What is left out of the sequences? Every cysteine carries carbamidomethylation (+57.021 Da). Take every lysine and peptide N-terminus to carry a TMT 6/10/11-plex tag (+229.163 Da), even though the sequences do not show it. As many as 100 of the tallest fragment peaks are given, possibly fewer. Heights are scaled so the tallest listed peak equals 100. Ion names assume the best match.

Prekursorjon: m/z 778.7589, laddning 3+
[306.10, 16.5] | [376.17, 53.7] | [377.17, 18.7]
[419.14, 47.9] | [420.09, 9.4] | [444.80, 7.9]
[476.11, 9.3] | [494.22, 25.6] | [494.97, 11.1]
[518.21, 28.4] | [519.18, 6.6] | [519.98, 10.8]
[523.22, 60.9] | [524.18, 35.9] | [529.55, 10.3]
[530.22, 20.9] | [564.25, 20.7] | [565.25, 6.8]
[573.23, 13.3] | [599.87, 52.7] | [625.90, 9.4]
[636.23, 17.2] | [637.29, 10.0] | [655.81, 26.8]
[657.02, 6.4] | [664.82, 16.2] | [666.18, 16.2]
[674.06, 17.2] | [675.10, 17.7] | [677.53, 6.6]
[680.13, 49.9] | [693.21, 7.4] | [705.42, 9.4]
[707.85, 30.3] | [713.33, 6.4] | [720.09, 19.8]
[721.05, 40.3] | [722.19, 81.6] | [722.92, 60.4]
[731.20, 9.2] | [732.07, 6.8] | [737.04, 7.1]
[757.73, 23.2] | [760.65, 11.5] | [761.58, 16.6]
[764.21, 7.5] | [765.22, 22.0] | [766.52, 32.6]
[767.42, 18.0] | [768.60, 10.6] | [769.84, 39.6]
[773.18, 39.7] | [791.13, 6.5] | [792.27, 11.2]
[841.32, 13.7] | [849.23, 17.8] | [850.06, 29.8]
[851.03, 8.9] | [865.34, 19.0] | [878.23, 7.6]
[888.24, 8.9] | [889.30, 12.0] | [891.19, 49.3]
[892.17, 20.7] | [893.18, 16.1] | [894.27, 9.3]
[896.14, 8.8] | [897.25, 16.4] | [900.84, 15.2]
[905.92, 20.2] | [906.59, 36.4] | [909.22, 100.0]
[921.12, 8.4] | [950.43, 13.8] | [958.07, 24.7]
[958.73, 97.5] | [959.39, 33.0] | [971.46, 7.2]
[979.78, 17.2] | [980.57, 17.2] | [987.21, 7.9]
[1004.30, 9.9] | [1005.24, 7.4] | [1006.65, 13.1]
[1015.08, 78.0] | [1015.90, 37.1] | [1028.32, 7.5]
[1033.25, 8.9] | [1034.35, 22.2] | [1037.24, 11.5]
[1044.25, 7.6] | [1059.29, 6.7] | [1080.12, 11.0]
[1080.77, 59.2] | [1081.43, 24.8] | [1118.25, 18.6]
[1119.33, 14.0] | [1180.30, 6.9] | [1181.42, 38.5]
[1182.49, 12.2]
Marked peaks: 306.10 (y2), 419.14 (y3), 518.21 (y4), 731.20 (y6), 891.19 (y7), 1004.30 (y8), 979.78 (y18^2+), 476.11 (b2), 722.19 (b12^2+), 909.22 (b15^2+), 958.73 (b16^2+), 1015.08 (b17^2+), 1080.77 (b18^2+), 599.87 (b10-H2O^2+), 573.23 (b3 or b9^2+), 420.09 (y3 isotope), 519.18 (y4 isotope), 892.17 (y7 isotope), 1005.24 (y8 isotope)
Peptide call: FVPFPAVASANICNVVLMR
Reliability: fairly high, 90%
Calculated monoisotopic mass: 2333.2591 Da
Precursor mass error: -1.8 ppm
Taxon: Mus musculus
Order not shown by the fragments: P3-N11, N14-V15

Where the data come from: The sample was obtained from Mus musculus. Digestion: trypsin. Fragmentation | CID. MS2 resolution: low (0.5 m/z tolerance).